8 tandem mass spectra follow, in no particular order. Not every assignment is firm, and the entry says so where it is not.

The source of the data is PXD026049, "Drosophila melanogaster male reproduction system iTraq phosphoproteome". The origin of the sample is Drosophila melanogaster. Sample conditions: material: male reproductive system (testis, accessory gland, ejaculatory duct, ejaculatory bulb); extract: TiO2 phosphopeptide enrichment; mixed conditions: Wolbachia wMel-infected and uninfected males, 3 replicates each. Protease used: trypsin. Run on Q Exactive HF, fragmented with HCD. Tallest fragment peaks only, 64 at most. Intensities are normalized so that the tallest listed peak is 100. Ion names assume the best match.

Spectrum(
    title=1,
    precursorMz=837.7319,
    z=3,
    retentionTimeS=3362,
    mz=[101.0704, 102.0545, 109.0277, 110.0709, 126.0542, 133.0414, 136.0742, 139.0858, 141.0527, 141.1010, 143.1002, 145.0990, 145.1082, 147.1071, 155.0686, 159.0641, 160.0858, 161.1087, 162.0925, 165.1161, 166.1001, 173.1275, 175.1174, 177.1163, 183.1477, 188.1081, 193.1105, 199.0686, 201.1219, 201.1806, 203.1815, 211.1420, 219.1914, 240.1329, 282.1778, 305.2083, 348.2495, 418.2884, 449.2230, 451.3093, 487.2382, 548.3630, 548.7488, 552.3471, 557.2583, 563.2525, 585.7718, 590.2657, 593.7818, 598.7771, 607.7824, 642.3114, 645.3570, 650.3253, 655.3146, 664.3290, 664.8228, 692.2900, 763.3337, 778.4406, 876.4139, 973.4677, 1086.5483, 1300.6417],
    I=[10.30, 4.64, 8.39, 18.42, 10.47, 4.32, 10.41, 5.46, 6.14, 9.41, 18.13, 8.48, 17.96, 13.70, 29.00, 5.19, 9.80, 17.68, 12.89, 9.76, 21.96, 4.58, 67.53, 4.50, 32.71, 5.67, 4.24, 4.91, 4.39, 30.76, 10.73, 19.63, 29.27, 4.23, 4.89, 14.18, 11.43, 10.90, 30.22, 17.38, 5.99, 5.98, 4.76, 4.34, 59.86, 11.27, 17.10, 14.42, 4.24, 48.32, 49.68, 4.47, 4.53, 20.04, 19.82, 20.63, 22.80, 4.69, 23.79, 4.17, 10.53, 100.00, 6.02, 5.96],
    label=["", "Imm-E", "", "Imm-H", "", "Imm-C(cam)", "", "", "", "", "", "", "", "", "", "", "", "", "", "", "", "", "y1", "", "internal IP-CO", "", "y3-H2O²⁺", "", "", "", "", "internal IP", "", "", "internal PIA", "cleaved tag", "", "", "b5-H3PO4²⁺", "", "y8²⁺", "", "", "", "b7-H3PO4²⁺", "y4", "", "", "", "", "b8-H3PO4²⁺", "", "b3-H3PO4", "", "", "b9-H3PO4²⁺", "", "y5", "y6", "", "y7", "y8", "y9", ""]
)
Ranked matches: {"[+304.2054]-S[+79.9663]RDHDTDTLIPIAEC[+57.0215]LDR": 0.98}
Share of listed intensity explained: 48%
Source protein: CDC16 (Cdc16, O96679)
Observed mass: 2510.174 Da

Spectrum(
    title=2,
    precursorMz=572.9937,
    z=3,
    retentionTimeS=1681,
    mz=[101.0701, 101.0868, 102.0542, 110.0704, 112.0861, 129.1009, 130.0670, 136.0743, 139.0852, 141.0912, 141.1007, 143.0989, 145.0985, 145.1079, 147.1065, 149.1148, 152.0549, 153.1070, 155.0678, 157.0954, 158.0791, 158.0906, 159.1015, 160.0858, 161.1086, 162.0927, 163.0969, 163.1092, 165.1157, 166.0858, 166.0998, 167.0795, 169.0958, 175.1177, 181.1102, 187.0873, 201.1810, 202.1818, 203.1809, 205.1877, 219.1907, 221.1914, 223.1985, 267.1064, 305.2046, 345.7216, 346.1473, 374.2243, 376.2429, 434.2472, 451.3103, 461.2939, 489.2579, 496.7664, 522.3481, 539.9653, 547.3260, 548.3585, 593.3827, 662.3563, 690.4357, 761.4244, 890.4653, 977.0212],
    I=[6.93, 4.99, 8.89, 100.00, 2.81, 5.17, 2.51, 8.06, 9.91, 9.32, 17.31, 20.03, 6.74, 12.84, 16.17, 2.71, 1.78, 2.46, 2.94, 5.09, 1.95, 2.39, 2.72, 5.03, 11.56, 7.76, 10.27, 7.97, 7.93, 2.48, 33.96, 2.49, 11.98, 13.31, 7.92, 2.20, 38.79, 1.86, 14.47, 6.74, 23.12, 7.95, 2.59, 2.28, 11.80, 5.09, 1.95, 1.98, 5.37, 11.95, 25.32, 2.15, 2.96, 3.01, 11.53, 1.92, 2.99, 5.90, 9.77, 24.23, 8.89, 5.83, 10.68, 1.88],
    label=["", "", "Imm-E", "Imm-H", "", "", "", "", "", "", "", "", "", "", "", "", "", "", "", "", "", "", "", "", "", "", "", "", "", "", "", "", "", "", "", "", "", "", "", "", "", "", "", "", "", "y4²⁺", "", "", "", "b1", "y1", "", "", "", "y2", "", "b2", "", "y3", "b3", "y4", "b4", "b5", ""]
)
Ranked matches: {"[+304.2054]-ELDVEHPAAK[+304.2054]": 0.99}
Share of listed intensity explained: 36%
Source protein: T-complex protein 1 subunit theta (CCT8, Q7K3J0)
Observed mass: 1715.959 Da

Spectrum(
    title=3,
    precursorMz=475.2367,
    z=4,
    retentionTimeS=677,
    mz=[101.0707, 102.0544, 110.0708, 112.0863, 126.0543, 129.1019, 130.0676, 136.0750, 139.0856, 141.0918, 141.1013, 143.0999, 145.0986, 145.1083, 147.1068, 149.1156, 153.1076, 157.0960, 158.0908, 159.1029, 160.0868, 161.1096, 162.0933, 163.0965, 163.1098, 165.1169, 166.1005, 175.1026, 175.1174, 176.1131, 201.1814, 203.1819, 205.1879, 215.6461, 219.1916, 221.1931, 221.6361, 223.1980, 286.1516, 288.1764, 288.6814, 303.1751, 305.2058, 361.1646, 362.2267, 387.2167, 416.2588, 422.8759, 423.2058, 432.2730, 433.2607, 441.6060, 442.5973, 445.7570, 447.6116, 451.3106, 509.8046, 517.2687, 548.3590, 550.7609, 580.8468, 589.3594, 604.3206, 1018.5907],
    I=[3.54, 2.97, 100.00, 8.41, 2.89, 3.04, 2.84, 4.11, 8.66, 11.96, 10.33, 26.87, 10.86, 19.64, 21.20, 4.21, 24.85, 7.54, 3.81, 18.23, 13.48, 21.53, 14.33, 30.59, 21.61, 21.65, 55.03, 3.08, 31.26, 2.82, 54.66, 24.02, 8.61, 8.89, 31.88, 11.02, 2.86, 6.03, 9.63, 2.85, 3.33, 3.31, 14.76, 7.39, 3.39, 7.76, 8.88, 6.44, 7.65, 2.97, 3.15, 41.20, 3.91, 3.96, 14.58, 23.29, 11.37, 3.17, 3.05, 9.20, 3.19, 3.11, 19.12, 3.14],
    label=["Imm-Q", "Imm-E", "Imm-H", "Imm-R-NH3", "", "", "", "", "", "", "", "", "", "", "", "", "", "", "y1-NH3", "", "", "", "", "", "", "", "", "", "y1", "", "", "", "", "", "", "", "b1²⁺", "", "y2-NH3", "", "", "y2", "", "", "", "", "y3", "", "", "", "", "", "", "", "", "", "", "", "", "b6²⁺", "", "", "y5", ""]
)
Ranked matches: {"[+304.2054]-HEEREDGHGMIQR": 0.99}
Share of listed intensity explained: 23%
Source protein: Heat shock protein 27 (Hsp27, P02518)
Observed mass: 1896.918 Da

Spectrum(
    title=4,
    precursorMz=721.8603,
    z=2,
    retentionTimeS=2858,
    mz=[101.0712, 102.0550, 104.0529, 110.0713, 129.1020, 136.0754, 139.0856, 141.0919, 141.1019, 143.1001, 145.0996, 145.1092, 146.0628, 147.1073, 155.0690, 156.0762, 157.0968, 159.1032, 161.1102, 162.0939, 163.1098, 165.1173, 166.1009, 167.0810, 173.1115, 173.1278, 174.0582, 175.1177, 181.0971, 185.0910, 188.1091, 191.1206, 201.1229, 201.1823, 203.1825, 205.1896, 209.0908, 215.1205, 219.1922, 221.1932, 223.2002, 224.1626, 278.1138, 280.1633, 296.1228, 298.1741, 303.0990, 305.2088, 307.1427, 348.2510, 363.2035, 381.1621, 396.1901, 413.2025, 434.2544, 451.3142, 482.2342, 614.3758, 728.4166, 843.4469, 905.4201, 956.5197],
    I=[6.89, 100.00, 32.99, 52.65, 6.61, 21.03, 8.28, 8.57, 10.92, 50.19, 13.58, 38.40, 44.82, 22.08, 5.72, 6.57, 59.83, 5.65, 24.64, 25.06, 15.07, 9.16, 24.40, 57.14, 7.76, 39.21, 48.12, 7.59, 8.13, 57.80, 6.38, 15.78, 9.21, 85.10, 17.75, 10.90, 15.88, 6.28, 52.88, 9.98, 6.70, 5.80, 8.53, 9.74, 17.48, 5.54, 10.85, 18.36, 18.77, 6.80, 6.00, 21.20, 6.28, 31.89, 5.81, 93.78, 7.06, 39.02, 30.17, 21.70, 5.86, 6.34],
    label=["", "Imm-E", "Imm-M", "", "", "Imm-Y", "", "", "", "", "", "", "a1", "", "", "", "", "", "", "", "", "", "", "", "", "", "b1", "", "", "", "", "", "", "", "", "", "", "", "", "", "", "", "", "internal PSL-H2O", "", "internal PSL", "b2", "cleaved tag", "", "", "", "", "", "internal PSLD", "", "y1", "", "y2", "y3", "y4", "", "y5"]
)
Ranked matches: {"[+42.0106]-MEPSLDNYK[+304.2054]": 0.99}
Share of listed intensity explained: 36%
Source protein: Phospholipase A2 activating protein homolog (Plap, Q9GUB1)
Observed mass: 1441.706 Da

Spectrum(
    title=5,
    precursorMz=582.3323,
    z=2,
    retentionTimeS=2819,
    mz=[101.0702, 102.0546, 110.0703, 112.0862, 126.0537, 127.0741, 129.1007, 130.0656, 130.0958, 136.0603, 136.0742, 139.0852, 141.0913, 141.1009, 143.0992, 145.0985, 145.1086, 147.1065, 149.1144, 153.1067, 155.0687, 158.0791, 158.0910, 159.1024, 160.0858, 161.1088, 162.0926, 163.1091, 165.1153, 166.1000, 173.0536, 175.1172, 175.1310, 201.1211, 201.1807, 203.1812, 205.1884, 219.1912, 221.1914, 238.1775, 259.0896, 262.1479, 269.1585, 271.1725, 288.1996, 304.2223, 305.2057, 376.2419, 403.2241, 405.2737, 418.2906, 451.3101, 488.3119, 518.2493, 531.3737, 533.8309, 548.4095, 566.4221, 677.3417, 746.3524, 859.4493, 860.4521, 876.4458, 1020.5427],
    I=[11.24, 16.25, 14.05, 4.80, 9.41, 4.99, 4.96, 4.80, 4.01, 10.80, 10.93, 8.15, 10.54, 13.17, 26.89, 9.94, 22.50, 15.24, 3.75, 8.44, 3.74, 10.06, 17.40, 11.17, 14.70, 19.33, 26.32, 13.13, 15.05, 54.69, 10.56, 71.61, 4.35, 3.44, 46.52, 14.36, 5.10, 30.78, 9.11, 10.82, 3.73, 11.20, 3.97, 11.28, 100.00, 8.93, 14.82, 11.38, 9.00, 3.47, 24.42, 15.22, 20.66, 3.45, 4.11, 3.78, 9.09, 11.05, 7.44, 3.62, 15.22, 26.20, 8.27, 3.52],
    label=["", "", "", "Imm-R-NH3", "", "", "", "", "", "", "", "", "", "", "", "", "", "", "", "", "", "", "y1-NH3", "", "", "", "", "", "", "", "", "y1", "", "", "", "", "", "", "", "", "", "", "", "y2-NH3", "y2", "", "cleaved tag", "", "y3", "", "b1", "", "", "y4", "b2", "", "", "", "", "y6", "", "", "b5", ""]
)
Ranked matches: {"[+304.2054]-LLDDDLR": 0.95}
Share of listed intensity explained: 29%
Observed mass: 1162.650 Da

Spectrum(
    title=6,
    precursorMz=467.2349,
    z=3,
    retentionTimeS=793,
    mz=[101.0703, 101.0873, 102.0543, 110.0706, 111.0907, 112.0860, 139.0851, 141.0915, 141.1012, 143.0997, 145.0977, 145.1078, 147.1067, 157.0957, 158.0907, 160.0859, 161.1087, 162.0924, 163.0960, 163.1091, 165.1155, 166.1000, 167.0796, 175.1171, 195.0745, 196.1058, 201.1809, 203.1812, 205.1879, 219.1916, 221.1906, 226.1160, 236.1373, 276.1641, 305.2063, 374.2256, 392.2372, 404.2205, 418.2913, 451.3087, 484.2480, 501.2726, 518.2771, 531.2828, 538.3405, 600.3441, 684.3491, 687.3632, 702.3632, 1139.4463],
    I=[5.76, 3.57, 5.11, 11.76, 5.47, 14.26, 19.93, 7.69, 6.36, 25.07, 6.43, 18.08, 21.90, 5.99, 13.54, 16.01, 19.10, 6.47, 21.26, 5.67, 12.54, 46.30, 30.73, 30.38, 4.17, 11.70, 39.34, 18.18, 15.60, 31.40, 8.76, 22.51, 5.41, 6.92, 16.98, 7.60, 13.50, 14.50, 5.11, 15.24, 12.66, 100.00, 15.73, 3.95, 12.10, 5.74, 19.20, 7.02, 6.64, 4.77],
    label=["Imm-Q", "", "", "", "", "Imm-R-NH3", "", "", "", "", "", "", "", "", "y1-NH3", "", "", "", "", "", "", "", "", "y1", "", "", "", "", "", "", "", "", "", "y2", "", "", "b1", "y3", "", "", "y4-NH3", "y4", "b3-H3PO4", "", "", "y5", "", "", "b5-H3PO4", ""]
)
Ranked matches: {"[+304.2054]-SGS[+79.9663]PSVPQTR": 0.95}
Share of listed intensity explained: 31%
Source protein: IP21505p (Dmel\CG11369, Q9I7W4)
Observed mass: 1398.683 Da

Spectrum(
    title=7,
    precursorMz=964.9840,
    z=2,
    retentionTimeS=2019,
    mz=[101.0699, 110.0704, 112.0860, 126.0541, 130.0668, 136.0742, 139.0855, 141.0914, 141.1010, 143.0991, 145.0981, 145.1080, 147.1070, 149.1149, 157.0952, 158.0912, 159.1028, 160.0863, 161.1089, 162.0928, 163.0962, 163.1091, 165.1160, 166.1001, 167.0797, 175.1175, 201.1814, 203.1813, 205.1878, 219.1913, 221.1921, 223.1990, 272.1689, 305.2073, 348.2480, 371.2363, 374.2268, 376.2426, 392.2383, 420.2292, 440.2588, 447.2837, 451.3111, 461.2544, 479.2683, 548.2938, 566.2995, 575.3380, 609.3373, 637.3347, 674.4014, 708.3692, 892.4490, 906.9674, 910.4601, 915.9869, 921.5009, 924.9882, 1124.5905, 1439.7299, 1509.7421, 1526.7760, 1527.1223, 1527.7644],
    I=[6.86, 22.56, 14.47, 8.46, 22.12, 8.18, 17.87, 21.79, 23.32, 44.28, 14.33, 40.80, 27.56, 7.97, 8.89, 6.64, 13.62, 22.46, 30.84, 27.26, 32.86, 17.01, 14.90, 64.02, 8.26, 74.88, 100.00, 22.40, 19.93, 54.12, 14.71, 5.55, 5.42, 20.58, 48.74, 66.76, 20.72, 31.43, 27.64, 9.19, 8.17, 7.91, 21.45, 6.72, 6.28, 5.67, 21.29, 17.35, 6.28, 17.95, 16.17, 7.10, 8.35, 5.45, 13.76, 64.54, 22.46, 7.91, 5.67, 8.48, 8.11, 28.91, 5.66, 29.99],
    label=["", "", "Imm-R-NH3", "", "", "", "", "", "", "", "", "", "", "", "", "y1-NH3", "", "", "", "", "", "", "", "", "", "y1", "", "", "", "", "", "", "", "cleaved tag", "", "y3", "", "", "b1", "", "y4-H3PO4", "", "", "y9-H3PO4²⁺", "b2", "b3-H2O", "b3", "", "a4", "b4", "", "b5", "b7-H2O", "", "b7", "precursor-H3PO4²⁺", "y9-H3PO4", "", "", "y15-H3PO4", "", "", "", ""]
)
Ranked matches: {"[+304.2054]-SSSAATTPAALES[+79.9663]PVR": 0.98}
Share of listed intensity explained: 29%
Observed mass: 1927.953 Da

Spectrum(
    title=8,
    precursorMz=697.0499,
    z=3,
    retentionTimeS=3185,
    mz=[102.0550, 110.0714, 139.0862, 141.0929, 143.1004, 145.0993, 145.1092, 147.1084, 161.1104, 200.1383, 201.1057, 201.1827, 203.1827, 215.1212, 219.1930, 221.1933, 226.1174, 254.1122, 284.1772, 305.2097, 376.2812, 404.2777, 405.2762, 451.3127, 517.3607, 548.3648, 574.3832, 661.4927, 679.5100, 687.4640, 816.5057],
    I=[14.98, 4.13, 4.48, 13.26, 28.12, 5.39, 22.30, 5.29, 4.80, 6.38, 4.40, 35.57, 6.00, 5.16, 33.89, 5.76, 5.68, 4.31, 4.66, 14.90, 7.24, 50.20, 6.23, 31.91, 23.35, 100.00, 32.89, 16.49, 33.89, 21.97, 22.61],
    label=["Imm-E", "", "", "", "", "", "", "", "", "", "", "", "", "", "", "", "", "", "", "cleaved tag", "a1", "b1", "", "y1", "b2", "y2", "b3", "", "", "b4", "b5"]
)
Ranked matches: {"[+304.2054]-VIGIETS[+79.9663]TENLPK[+304.2054]": 0.45, "[+304.2054]-VIGIETST[+79.9663]ENLPK[+304.2054]": 0.30, "[+304.2054]-VIGIET[+79.9663]STENLPK[+304.2054]": 0.20}
Positional isomers that this scan does not fully resolve.
Source protein: Muscle-specific protein 300 kDa, isoform G (Msp300, M9MRJ4)
Observed mass: 2088.128 Da